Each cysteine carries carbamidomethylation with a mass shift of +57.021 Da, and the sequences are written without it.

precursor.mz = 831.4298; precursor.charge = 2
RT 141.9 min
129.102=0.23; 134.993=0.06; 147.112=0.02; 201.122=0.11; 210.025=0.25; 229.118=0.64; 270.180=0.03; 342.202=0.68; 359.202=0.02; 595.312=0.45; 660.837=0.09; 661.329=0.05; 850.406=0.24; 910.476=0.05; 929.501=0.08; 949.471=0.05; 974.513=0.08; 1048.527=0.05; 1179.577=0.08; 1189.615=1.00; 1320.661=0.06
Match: DLLMPYSEEARPLK
P(correct): 90%
Modifications: none; Molecular formula: C74H120N18O23S; Calculated mass: 1660.8494 Da; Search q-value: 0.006; Protein: S1 motif domain-containing protein (PP_4563, Q88EA3); Residues: 97-110; Residues whose order the peaks leave open: D1-L2, P5-Y6, S7-L13
Fragment annotation: 129.102 [y(1)-H2O], 147.112 [y(1)], 201.122 [a(2)], 229.118 [b(2)], 342.202 [b(3)], 595.312 [y(10)++], 660.837 [y(11)++], 929.501 [y(8)], 1189.615 [y(10)], 1320.661 [y(11)]

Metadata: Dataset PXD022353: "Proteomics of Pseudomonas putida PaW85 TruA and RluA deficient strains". Organism(s): Pseudomonas putida KT2440. Experimental condition: strain: PaW85 (KT2440 isogenic); material: whole cells; genotype: wild type; medium: M9 glucose + casamino acids; time: mid-log phase. Proteins were digested with trypsin. The measurements were made on LTQ Orbitrap XL.